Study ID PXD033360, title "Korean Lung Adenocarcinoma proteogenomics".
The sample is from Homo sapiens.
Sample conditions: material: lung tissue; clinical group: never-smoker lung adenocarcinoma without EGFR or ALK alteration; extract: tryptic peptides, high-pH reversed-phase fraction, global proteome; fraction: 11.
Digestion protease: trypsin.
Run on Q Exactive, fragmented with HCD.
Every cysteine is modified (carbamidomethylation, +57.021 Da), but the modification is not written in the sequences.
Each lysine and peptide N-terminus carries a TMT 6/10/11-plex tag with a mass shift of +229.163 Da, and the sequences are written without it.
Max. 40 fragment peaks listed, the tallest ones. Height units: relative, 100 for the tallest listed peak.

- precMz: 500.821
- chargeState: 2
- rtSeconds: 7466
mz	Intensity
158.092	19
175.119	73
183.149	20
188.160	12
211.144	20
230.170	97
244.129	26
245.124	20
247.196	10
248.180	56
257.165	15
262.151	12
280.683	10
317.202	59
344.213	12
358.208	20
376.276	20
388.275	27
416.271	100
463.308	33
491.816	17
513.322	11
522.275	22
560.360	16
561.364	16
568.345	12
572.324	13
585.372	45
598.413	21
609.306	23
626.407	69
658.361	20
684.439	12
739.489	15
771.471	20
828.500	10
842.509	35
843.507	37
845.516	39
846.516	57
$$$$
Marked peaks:
158.092,y1-17
175.119,y1
183.149,PI-28 internal
211.144,PI internal
230.170,cleaved tag
245.124,y2-17
262.151,y2
317.202,b1
358.208,y3-17
388.275,a2
416.271,b2
491.816,parent-18^2+
513.322,b3
568.345,y5-17
585.372,y5
598.413,a4
626.407,b4
684.439,y6
739.489,b5
First choice: SVPILSR (confidence 0.99)
Modifications: only the fixed ones; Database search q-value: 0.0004; Protein's organism: Homo sapiens; Measured neutral mass: 999.627 Da